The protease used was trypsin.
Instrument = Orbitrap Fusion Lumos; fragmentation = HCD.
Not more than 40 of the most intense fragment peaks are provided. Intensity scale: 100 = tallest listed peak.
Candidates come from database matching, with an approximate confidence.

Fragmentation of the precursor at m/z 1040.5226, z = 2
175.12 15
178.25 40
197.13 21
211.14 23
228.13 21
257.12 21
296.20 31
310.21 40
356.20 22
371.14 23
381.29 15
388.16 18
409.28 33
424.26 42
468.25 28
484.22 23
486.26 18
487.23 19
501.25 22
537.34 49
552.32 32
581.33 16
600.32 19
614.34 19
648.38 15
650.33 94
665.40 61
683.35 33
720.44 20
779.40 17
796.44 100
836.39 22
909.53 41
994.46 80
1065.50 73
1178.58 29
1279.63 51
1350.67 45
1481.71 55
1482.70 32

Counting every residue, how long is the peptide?
Residue count: 21.

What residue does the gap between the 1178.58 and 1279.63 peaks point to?
Between the peaks lies a gap of 101.05, matching threonine (T), for which the residue mass is 101.05.

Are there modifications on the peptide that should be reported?
Nope.

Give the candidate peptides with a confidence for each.
* LAAETIMATLAGTGEPGAYSR, very strong

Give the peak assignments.
y1	175.12
y6	650.33
y8	836.39
y10	994.46
y11	1065.50
y12	1178.58
y13	1279.63
y14	1350.67
y15	1481.71
b5	486.26
b5-18	468.25
b6-18	581.33

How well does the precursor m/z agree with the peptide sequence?
Taking 1040.5226 as the calculated m/z, the error equals 0.0 ppm.